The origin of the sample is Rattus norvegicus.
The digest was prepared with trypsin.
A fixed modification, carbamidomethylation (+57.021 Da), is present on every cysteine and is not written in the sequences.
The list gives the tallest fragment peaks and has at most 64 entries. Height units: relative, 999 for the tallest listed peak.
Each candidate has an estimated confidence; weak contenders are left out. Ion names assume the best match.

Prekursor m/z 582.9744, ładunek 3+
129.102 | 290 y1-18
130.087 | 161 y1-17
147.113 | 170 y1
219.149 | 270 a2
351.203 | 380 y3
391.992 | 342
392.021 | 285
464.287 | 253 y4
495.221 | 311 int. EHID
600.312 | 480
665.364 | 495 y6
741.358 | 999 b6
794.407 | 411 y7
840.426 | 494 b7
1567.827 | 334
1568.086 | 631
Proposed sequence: FVEHIDVLENSLGFK, probability 99%
PTMs: none; Formula: C81H123N19O24; Share of listed intensity explained: 67%; Bond coverage: 7 of 14; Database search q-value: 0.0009; Protein match: Lipocalin/cytosolic fatty-acid binding domain-containing protein (Mup4-ps5, M0R620); Location: 59-73